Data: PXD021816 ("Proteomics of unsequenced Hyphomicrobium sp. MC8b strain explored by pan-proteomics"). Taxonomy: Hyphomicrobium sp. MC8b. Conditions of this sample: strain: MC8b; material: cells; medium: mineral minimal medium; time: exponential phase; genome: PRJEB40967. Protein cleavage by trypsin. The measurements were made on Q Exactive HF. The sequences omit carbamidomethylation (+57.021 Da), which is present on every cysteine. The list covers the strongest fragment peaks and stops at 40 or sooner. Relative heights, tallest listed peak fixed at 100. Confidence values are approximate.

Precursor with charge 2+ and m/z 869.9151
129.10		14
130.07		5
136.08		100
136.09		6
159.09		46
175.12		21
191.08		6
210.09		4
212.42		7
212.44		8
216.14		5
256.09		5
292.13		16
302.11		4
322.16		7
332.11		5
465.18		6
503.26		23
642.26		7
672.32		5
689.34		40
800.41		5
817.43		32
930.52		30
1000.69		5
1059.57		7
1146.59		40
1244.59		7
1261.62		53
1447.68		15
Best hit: GAYWDSEIKWAQER - 99%
Monoisotopic mass: 1737.8111 Da
Precursor mass error: +2.6 ppm
Bonds covered: 9 of 13
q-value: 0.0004
Measured neutral mass: 1737.816 Da
Order not fixed by the main ion series: G1-Y3, A11-E13
Peak labels:
- immonium Y, 136.08
- immonium W, 159.09
- y1, 175.12
- b3, 292.13
- internal WD, 302.11
- internal DSE, 332.11
- internal YWD, 465.18
- y4, 503.26
- y5-NH3, 672.32
- y5, 689.34
- y6-NH3, 800.41
- y6, 817.43
- y7, 930.52
- y8, 1059.57
- y9, 1146.59
- y10-NH3, 1244.59
- y10, 1261.62
- y11, 1447.68